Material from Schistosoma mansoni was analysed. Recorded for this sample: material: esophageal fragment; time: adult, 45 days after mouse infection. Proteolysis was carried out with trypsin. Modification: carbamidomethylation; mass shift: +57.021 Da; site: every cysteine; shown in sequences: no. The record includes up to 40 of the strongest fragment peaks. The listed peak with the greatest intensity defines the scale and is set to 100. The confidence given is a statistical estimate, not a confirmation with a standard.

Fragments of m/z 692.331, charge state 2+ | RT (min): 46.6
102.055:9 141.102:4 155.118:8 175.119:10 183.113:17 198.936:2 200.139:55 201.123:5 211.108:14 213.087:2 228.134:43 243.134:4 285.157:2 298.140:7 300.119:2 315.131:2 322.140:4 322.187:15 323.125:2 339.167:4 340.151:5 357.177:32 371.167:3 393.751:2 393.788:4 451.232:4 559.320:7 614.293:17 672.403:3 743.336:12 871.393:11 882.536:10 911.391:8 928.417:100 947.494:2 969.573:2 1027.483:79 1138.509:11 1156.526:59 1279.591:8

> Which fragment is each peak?
y1 +R 175.119, y2 +F 322.187, y3 +E 451.232, y4 +Y 614.293, y5 +E 743.336, y6 +Q 871.393, y7 +G 928.417, y8 +V 1027.483, y9 +E 1156.526, b2 +NL 228.134, b3 +E 357.177, y7-NH3 911.391, y9-H2O 1138.509, b2-NH3 211.108, b3-H2O 339.167, b3-NH3 340.151, a2 200.139, LE internal 243.134, VGQ internal 285.157, GQE internal 315.131, imm E 102.055

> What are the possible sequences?
1. NLEVGQEYEFR: 99%
Likely interfering peptide: SNPDSPIISISPR, 2+, precursor 691.87. Ions: y5 559.320, y6 672.403, y8 882.536, y9 969.573